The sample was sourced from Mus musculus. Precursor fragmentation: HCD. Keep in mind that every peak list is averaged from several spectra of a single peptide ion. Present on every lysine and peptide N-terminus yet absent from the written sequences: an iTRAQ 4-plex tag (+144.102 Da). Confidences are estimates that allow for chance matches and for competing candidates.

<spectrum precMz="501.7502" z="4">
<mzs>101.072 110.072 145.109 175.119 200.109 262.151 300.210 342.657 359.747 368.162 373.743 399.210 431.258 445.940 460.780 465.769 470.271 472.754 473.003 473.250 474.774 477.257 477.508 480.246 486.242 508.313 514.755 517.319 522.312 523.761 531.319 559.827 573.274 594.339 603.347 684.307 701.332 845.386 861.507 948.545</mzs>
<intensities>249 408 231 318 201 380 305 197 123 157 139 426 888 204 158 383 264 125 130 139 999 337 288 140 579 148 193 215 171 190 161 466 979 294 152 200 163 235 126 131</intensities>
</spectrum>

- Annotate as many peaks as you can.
  101.07 (imm(Q)), 110.07 (imm(H)), 145.11 (whole tag), 175.12 (y1), 200.11 (y3++), 262.15 (y2), 300.21 (b3-H3PO4++), 342.66 (y6-NH3++), 373.74 (b4-H3PO4++), 399.21 (y3), 431.26 (b5-H3PO4++), 474.77 (b6-H3PO4++), 477.26 (precursor-H3PO4++++), 477.51 (precursor-H3PO4++++ 13C), 480.25 (b5++), 486.24 (y4), 514.76 (b6-H2O++), 523.76 (b6++), 531.32 (b7-H3PO4++), 559.83 (b8-H3PO4++), 573.27 (y5), 603.35 (b9-H3PO4++), 684.31 (y6-NH3), 701.33 (y6), 845.39 (y8), 861.51 (b5-H3PO4), 948.55 (b6-H3PO4)

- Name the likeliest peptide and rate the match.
  IKS[+79.9663]FDSLGSQSSHSR
Conf.: 0.99
Next best: n/a

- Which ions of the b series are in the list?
  b5 and b6.

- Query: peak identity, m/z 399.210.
  m/z 399.210 is due to y3, that is, the last 3 residues (HSR), charge 1+.